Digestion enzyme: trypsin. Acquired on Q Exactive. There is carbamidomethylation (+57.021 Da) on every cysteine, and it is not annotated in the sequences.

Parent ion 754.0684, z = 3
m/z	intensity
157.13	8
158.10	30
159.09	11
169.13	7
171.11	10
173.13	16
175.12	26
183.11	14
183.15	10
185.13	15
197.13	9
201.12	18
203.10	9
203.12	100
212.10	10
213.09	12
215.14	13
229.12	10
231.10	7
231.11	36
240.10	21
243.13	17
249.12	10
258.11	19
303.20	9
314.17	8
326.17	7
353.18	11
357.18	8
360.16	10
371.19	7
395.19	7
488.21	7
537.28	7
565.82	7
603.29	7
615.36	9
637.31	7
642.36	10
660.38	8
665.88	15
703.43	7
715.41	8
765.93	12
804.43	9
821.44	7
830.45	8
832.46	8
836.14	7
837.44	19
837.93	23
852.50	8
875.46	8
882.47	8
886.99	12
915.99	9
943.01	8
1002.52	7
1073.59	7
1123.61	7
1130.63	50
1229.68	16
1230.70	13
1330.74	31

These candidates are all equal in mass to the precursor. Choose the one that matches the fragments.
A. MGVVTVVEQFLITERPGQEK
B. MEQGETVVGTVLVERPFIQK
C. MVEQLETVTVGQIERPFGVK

The answer is C. Matched ions (b and y): 2 for A, 0 for B and 16 for C.

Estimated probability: 99%
Matched peaks: {"a2": 203.12, "y10": 1130.63, "b2": 231.11, "y12": 1330.74, "internal-EQ-H2O": 240.10, "internal-EQ": 258.11, "internal-TV": 201.12, "internal-LE": 243.13, "y11": 1229.68, "internal-TV-CO": 173.13, "y12^2+": 665.88, "internal-TV-H2O": 183.11, "internal-LE-CO": 215.14, "internal-ET-H2O": 213.09, "y16^2+": 886.99, "y14^2+": 765.93, "internal-EQL-H2O": 353.18, "internal-VE": 229.12, "b3": 360.16, "y3": 303.20, "internal-ET-CO": 203.10, "y11^2+": 615.36, "internal-VEQ": 357.18, "y13^2+": 715.41, "y7": 832.46, "y15^2+": 830.45, "y9": 1073.59, "y10^2+": 565.82, "b4": 488.21, "internal-EQL": 371.19, "y15-H2O^2+": 821.44, "y6": 703.43, "internal-ET": 231.10}